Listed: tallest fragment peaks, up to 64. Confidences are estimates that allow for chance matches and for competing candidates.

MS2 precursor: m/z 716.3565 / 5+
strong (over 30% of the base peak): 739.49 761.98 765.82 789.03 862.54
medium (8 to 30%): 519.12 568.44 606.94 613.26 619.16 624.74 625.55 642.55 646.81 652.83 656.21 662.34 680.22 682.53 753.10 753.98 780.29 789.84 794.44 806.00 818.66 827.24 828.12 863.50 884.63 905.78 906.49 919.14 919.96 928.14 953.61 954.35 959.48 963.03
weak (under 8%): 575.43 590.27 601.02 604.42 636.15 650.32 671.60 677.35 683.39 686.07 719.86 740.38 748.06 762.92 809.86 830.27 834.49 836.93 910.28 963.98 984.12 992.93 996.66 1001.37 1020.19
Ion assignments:
519.12	y5
590.27	y6 +A
568.44	y10^2
682.53	y12^2 +DI
789.03	y14^2 +VN
862.54	y15^2 +F
963.03	y17^2 +NS
761.98	b15^2
884.63	b17^2 +MN
928.14	b18^2 +S
739.49	y13^2 or b21^3
Candidates, best first:
1) QVHPDTGISSKAMGIMNSFVNDIFERIAGEASR - fairly high
PTMs: none
Formula: C153H245N45O50S2
Precursor mass error: +0.2 ppm
Bonds covered: 9 of 32
Measured neutral mass: 3576.746 Da

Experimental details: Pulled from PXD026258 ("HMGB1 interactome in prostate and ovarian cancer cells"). Sample origin: Homo sapiens. Protein digestion was performed with trypsin. Spectra were recorded on LTQ Orbitrap Velos using CID fragmentation. Low-resolution MS/MS; allow 0.5 m/z on fragment masses.